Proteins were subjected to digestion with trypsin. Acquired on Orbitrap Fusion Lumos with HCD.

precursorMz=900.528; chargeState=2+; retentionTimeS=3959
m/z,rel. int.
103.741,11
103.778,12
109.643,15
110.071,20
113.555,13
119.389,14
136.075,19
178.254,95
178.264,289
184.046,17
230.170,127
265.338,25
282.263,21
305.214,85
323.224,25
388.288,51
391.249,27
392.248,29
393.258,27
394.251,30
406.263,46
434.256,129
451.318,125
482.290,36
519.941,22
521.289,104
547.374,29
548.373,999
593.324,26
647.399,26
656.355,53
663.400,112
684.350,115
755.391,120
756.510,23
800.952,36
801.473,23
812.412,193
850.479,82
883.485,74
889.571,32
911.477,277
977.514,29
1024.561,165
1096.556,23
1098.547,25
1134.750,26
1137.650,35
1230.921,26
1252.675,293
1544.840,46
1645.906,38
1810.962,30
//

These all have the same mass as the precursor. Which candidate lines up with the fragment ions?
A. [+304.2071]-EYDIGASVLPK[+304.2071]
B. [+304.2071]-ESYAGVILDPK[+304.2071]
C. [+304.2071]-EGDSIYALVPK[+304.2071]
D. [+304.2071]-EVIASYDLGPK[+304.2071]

Which one? B, [+304.2071]-ESYAGVILDPK[+304.2071]. Matched b and y fragment ions: 4 for A, 13 for B, 4 for C and 4 for D.

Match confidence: 99%
Annotation: 136.075 (Y immonium) | 305.214 (intact tag) | 406.263 (a1+) | 434.256 (b1+) | 451.318 (y1+) | 521.289 (b2+) | 548.373 (y2+) | 656.355 (a3+) | 663.400 (y3+) | 684.350 (b3+) | 755.391 (b4+) | 812.412 (b5+) | 883.485 (a6+) | 889.571 (y5+) | 911.477 (b6+) | 1024.561 (b7+) | 1137.650 (b8+) | 1252.675 (b9+)